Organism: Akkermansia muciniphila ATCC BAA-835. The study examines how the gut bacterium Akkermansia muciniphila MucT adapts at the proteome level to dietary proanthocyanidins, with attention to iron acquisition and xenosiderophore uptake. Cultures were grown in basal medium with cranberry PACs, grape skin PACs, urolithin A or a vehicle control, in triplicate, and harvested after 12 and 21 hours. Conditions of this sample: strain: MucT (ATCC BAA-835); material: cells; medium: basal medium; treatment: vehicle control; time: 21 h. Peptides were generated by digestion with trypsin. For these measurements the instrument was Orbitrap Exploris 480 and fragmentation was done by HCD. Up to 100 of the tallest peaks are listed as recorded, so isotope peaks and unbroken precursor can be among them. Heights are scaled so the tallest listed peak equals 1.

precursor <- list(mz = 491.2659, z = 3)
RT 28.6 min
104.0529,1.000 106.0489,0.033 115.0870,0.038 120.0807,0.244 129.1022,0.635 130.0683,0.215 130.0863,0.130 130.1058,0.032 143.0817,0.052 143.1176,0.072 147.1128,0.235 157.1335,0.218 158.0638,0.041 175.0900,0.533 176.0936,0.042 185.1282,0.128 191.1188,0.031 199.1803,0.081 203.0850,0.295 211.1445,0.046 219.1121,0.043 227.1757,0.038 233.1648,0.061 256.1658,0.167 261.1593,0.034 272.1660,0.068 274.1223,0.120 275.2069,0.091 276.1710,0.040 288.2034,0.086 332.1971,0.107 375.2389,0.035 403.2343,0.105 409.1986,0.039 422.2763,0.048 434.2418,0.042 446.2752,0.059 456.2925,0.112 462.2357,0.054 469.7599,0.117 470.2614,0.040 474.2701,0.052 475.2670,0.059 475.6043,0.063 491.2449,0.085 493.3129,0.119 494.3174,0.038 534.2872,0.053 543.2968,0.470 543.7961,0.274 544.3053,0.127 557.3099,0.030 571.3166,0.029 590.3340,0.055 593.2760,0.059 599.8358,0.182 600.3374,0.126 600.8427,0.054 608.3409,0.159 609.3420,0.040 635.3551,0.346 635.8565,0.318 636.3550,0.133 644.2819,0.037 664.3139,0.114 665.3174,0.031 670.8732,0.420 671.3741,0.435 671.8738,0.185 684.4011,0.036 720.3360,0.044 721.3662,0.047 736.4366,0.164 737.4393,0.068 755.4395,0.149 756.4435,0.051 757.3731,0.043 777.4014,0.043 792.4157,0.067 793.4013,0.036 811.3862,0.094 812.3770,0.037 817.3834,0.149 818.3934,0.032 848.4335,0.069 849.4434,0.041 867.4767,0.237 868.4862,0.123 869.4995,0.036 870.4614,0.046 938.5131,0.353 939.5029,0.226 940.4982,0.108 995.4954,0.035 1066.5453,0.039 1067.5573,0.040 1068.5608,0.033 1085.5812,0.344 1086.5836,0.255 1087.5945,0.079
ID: MAAIFAMKDAFKK [99%]
Formula: C68H110N16O16S2
Calculated monoisotopic mass: 1470.7727 Da
Species: Akkermansia muciniphila
Measured neutral mass: 1470.776 Da
Residues whose order the peaks leave open: none
Peak assignments: 147.1128 (y1); 275.2069 (y2); 422.2763 (y3); 493.3129 (y4); 608.3409 (y5); 736.4366 (y6); 867.4767 (y7); 434.2418 (y7++); 938.5131 (y8); 469.7599 (y8++); 1085.5812 (y9); 543.2968 (y9++); 599.8358 (y10++); 635.3551 (y11++); 670.8732 (y12++); 203.0850 (b2); 274.1223 (b3); 129.1022 (y1-H2O); 130.0863 (y1-NH3); 590.3340 (y5-H2O); 534.2872 (y9-H2O++); 175.0900 (a2); 115.0870 (internal-AA-CO); 143.0817 (internal-AA); 157.1335 (internal-AI-CO); 185.1282 (internal-AI); 191.1188 (internal-FA-CO); 219.1121 (internal-FA); 233.1648 (internal-IF-CO); 256.1658 (internal-AAI); 261.1593 (internal-IF); 276.1710 (internal-FK); 332.1971 (internal-AIF); 403.2343 (internal-AAIF); 462.2357 (internal-KDAF); 104.0529 (imm(M)); 120.0807 (imm(F)); 130.1058 (y1-H2O M+1); 176.0936 (a2 M+1); 470.2614 (y8++ M+1); 494.3174 (y4 M+1); 543.7961 (y9++ M+1); 600.3374 (y10++ M+1); 600.8427 (y10++ M+2); 609.3420 (y5 M+1); 635.8565 (y11++ M+1); 636.3550 (y11++ M+2); 671.3741 (y12++ M+1); 671.8738 (y12++ M+2); 737.4393 (y6 M+1); 868.4862 (y7 M+1); 1086.5836 (y9 M+1); 1087.5945 (y9 M+2)